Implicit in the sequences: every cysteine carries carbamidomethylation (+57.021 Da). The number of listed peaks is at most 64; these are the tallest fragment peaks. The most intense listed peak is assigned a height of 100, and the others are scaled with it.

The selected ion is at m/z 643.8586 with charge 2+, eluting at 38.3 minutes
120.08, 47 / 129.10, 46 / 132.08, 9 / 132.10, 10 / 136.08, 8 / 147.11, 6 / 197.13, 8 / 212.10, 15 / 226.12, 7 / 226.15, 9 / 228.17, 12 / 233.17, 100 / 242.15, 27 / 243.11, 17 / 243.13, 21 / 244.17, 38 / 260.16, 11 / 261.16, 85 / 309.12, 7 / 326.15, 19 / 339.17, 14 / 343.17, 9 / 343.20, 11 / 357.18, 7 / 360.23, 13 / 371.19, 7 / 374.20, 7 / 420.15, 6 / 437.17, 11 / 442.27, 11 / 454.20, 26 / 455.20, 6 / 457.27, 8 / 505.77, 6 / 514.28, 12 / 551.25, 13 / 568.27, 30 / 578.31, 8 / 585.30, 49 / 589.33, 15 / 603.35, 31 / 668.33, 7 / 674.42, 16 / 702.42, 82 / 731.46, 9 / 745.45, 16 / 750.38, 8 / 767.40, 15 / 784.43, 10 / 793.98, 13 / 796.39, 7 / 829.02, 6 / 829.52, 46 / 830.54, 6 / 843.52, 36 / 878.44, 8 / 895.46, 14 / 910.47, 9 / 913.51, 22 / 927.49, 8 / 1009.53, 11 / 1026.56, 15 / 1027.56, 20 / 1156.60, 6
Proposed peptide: IFVKDVPNNQL
Reliability: confident, 99%
Mods: none
Calculated monoisotopic mass: 1285.7030 Da
Cleavages seen: 7 of 10
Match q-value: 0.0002
Annotated peaks:
120.08: imm. F
132.10: y1
197.13: internal VP
212.10: internal PN
228.17: internal VK
233.17: a2
242.15: y2-18
243.11: internal NQ
243.13: y2-17
260.16: y2
261.16: b2
326.15: internal PNN
343.20: b6-17(2+)
360.23: b3
374.20: y3
442.27: internal VKDV
454.20: internal PNNQ
505.77: b9-17(2+)
514.28: b9(2+)
568.27: y5-17
578.31: b10(2+)
585.30: y5
603.35: b5
674.42: a6
702.42: b6
910.47: y8-17
913.51: b8
927.49: y8
1026.56: y9
1027.56: b9
1156.60: y10-17

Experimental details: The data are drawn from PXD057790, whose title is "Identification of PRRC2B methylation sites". The sample comes from Homo sapiens. The sample: strain: HEK 293T; extract: chymotrypsin digest. Digestion of the proteins employed chymotrypsin. The instrument in this experiment was Q Exactive; ions were fragmented by HCD.